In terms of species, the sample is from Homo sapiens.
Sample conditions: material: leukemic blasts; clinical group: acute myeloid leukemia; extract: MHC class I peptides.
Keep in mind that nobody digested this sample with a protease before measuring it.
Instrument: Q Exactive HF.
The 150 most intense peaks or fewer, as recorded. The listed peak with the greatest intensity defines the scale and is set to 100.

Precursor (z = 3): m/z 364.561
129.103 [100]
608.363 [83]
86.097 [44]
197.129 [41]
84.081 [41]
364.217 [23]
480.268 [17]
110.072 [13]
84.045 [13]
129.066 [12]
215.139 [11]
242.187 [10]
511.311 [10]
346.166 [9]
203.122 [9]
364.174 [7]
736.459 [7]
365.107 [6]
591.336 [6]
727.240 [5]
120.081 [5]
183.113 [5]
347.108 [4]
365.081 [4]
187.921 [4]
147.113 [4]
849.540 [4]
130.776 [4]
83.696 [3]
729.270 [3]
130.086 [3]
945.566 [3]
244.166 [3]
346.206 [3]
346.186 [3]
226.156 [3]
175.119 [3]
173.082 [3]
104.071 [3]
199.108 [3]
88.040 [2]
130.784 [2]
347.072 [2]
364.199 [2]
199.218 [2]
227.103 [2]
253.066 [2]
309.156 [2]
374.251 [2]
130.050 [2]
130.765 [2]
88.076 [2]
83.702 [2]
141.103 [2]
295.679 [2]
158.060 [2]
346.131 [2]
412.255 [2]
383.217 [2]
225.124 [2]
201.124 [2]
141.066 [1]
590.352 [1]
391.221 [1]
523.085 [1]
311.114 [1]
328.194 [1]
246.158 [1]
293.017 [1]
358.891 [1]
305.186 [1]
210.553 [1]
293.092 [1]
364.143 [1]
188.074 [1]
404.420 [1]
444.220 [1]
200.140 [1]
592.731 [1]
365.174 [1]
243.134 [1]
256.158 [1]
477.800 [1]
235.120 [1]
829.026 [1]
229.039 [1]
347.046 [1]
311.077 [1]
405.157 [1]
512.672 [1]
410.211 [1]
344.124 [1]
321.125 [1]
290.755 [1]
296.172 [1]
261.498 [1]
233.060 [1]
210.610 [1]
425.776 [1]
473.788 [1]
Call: EILKPHRAK, confident, 99%
Modified residues: none
Formula: C49H86N16O12
Bonds covered: 6 of 8
Protein's organism: Homo sapiens
Interpreted peaks:
imm(E-H2O): 84.045
imm(K-NH3): 84.081
imm(L/I): 86.097
imm(H): 110.072
y1-H2O: 129.103
y1-NH3: 130.086
y1: 147.113
y2-H2O: 200.140
y2-NH3: 201.124
a2: 215.139
b2-H2O: 225.124
b2: 243.134
y6^3: 246.158
y4^2: 256.158
y5-NH3^2: 296.172
y3: 374.251
internal PHR: 391.221
y4: 511.311
y5-NH3: 591.336
y5: 608.363
y6: 736.459
y7: 849.540
b8: 945.566